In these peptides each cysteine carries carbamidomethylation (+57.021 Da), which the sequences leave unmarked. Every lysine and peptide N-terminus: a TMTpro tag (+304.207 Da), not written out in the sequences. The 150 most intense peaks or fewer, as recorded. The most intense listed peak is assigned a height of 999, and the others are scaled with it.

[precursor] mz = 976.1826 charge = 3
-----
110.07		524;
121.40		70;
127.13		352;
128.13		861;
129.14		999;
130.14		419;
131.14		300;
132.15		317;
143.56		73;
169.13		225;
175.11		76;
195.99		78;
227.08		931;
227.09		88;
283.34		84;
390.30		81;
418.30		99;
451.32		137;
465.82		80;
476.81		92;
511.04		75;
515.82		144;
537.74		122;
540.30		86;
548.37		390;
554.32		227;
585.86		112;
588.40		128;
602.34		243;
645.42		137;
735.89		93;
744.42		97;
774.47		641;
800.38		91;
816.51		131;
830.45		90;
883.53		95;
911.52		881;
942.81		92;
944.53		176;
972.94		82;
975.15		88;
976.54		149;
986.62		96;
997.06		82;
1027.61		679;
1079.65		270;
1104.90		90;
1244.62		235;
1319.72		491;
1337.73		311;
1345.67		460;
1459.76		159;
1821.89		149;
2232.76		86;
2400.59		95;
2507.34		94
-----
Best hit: LQVEHPVTEMITGEDLVEWQLR
ID confidence: 90%
Modified residues: only the fixed ones
Error: +1.0 ppm
Cleavages seen: 10 of 21
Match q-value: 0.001
Fragment matches:
110.07: imm(H)
127.13: reporter ion
128.13: reporter ion
129.14: reporter ion
130.14: reporter ion
131.14: reporter ion
132.15: reporter ion
390.30: a(1)
418.30: b(1)
554.32: b(7)^2+
602.34: y(4)
645.42: b(3)
774.47: b(4)
830.45: y(6)
883.53: a(5)
911.52: b(5)
1244.62: y(10)
1319.72: b(9)-H2O
1337.73: b(9)
1345.67: y(11)

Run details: enzyme=trypsin. Measured on Orbitrap Exploris 480. Where isotope peaks gave a fragment's charge, it was converted to its singly charged m/z.